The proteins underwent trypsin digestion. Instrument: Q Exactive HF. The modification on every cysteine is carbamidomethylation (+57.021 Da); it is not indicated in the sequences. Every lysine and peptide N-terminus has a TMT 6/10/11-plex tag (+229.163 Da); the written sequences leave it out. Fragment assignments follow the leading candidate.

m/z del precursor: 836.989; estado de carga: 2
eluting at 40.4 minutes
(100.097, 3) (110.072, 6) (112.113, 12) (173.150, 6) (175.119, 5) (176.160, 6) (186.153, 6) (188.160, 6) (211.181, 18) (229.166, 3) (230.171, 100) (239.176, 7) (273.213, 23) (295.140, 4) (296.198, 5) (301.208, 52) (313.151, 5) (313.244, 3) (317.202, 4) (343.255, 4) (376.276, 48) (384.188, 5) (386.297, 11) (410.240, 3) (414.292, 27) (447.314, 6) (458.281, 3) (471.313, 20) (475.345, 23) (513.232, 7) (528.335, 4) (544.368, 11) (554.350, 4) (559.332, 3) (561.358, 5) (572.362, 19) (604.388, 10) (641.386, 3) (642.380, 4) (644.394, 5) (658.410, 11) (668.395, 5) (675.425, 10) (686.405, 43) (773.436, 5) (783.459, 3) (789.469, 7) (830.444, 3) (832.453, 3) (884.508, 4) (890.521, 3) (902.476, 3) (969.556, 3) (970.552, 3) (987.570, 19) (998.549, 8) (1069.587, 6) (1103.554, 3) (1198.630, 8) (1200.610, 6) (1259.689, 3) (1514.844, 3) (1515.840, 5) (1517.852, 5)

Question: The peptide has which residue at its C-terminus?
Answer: Residue: lysine (K).

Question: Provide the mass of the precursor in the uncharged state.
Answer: Evaluating 2 × (m/z − 1.00728) gives 1671.963 Da.

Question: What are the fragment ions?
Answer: {"y1 +K": 376.276, "y2 +V": 475.345, "y3 +E": 604.388, "y4 +A": 675.425, "y5 +N": 789.469, "y6 +T": 890.521, "y7 +P": 987.570, "y10 +GTN": 1259.689, "b1 +A": 301.208, "b2 +L": 414.292, "b3 +G": 471.313, "b4 +T": 572.362, "b5 +N": 686.405, "b6 +P": 783.459, "b7 +T": 884.508, "b8 +N": 998.549, "b9 +A": 1069.587, "b10 +E": 1198.630, "y7-H2O": 969.556, "y7-NH3": 970.552, "b4-H2O": 554.350, "b5-H2O": 668.395, "a1": 273.213, "a2": 386.297, "a4": 544.368, "a5": 658.410, "internal-TNP-H2O": 295.140, "internal-TNP": 313.151, "internal-PTNA": 384.188, "internal-PTNAE": 513.232, "intact tag": 230.171}

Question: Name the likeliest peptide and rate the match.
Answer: ALGTNPTNAEVK 99%

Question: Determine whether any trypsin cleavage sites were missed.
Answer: Count: 0.

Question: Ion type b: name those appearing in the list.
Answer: b1, b2, b3, b4, b5, b6, b7, b8, b9 and b10.